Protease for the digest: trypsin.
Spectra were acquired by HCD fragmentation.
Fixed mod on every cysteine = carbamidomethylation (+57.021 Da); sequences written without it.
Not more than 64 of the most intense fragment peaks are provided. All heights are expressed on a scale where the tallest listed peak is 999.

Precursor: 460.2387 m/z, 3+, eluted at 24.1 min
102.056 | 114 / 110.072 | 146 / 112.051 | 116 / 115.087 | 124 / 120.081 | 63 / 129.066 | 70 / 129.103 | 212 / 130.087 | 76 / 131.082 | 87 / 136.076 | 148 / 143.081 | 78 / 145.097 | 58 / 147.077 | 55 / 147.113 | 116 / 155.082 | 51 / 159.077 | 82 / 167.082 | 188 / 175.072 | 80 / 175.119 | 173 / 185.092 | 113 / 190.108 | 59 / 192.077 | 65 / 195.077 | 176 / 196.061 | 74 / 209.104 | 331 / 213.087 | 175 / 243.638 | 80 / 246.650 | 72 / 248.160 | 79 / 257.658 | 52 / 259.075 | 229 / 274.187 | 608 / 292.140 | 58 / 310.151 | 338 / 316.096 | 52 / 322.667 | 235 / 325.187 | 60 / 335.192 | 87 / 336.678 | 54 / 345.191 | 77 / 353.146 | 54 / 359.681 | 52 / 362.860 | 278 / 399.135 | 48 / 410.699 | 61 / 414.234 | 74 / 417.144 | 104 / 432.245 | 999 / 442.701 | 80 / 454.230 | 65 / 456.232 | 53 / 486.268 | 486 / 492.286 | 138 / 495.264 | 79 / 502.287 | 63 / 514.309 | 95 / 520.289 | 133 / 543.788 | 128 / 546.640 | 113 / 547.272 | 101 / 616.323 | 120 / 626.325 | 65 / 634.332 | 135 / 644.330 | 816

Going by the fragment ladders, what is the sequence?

The 3+ precursor ion, m/z 460.2387, has neutral mass 1377.694 Da.

The y series is read from the C-terminus and starts from water plus a proton (19.018):
y1 147.113: +128.095 = K
y2 248.160: +101.047 = T
y3 335.192: +87.032 = S
y4 432.245: +97.053 = P
y5 547.272: +115.027 = D
y6 644.330: +97.058 = P
Remaining mass between the last y ion and MH+: 734.37 = a gap, not read here

b series, read from the N-terminus, starting from a proton (1.007):
b2 209.104: +208.097 = a gap that could be A + H
b3 310.151: +101.047 = T
b5 520.289: +210.138 = a gap that could be L/I + P
b6 634.332: +114.043 = N

Given the precursor mass, the b ion at 634.332 and the y ion at 644.330 break bonds that are 101.05 apart: T

Putting the steps together: [208.097 Da]T[210.138 Da]NTPDPSTK. This is not a full sequence.

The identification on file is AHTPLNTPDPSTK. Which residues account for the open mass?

AH accounts for the 208.097 gap (calc. 208.096).
PL accounts for the 210.138 gap (calc. 210.137).
The peptide's calculated mass is 1377.689 Da.

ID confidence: near certain
Marked peaks:
y4+	432.245
y6+	644.330
b3+	310.151
b2+	209.104
y6++	322.667
y1-H2O+	129.103
internal-PS-H2O	167.082
internal-PD	213.087
immonium H	110.072
b6+	634.332
b5+	520.289
b6-H2O+	616.323
y1+	147.113
internal-PS	185.092
y5+	547.272
y3+	335.192
y2+	248.160
y1-NH3+	130.087
y4-H2O+	414.234
p-H2O+++	454.230
internal-PLN	325.187
b3-H2O+	292.140
b7-NH3++	359.681